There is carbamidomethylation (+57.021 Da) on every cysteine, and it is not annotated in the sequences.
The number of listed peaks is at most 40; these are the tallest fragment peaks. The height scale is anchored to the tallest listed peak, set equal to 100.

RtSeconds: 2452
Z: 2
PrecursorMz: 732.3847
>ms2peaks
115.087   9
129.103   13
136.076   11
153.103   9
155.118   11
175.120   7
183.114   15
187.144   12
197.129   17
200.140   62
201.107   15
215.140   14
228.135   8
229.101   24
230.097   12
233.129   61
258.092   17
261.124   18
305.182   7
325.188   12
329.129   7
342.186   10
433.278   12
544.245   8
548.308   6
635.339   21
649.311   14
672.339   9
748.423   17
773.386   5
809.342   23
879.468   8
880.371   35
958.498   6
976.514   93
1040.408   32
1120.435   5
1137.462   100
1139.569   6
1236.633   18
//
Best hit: NLPYPMISDKTGK, near certain
Formula: C65H106N16O20S; Share of listed intensity explained: 41%; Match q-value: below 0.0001; Order not fixed by the main ion series: N1-L2, T11-K13
Fragment ions: 129.10 (y1-H2O), 136.08 (immonium Y), 200.14 (a2), 228.14 (b2), 305.18 (y3), 325.19 (b3), 342.19 (int(PMI)), 433.28 (y4), 544.25 (int(PMISD)), 548.31 (y5), 635.34 (y6), 672.34 (int(PMISDK)), 748.42 (y7), 879.47 (y8), 958.50 (y9-H2O), 976.51 (y9), 1236.63 (y11)
Probably co-isolated: ITIPCACGGTMQR/2 at m/z 732.84, with 175.12 (y1), 215.14 (b2), 649.31 (y6), 809.34 (y7), 1040.41 (y9), 1137.46 (y10)

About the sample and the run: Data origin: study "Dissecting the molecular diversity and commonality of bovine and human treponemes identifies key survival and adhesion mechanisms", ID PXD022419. Experimental condition: material: cell pellet. Peptides were generated by digestion with trypsin. Note that the instrument was Q Exactive.